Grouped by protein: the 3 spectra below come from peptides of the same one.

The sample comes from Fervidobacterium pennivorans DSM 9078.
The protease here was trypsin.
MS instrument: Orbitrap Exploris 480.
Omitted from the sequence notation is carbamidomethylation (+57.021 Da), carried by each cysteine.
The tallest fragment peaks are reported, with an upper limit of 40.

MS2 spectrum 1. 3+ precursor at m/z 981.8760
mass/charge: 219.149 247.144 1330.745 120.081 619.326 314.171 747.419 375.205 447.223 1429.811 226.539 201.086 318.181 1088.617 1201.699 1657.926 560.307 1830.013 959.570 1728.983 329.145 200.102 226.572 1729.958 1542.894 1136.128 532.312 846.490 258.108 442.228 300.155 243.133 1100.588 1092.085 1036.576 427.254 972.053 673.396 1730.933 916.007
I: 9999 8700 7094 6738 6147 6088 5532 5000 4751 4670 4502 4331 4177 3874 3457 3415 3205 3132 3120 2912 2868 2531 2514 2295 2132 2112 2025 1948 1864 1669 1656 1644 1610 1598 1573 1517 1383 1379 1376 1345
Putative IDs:
#1 FVAELLAQELTADLVELELVKPFPMK: 0.99
Labelled peaks: a2 219.149, b2 247.144, y11 1330.745, F immonium 120.081, y5 619.326, int(AEL) 314.171, y6 747.419, y3 375.205, b4 447.223, y12 1429.811, int(AE) 201.086, b3 318.181, y9 1088.617, y10 1201.699, y14 1657.926, b5 560.307, y16 1830.013, y8 959.570, int(AQE) 329.145, int(AQ) 200.102, y13 1542.894, y20^2+ 1136.128, a5 532.312, y7 846.490, int(QE) 258.108, int(LAQE) 442.228, int(VAE) 300.155, int(EL) 243.133, y19^2+ 1100.588, y19-17^2+ 1092.085, y18^2+ 1036.576, int(AELL) 427.254, y17^2+ 972.053, b6 673.396

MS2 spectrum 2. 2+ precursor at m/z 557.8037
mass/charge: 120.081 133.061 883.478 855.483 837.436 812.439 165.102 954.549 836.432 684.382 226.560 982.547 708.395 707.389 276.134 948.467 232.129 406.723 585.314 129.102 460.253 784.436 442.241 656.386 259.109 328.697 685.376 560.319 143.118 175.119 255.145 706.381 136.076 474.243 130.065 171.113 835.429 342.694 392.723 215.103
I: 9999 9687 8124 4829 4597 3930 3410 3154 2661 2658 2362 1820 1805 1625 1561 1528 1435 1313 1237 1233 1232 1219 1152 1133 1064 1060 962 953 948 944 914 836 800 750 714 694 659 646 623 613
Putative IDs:
#1 IREWVQAVN: 0.99
Labelled peaks: y1 133.061, b7 883.478, a7 855.483, b6 812.439, a8 954.549, b5 684.382, b8 982.547, y2 232.129, b6^2+ 406.723, b4 585.314, b7^2+ 442.241, a5 656.386, b5^2+ 342.694, y2-17 215.103

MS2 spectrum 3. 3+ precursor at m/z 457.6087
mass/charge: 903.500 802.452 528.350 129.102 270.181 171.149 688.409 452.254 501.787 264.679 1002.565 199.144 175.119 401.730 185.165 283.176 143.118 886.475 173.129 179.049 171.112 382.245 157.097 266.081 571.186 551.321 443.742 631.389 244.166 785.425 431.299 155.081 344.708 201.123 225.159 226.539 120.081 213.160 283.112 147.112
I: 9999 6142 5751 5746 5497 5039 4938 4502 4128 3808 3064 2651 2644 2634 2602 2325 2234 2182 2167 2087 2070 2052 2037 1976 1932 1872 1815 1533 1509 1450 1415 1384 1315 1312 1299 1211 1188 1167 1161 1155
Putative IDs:
#1 VGIVVTNGGGTIKR: 0.99
Labelled peaks: y9 903.500, y8 802.452, a2 129.102, b3 270.181, int(VV-28) 171.149, y7 688.409, y9^2+ 452.254, y10^2+ 501.787, y10 1002.565, int(VV) 199.144, y1 175.119, y8^2+ 401.730, int(IV-28) 185.165, int(GI-28) 143.118, y9-17 886.475, int(VT-28) 173.129, int(GI) 171.112, b2 157.097, y11^2+ 551.321, y9-17^2+ 443.742, y6 631.389, y8-17 785.425, y7^2+ 344.708, int(VT) 201.123, int(IV) 213.160

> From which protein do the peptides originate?
NADPH-dependent FMN reductase (Ferpe_0622, H9UB58).

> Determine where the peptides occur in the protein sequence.
FVAELLAQELTADLVELELVKPFPMK (16-41), VGIVVTNGGGTIKR (107-120), IREWVQAVN (155-163).

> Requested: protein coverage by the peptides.
49 of the 163 residues, or 30%.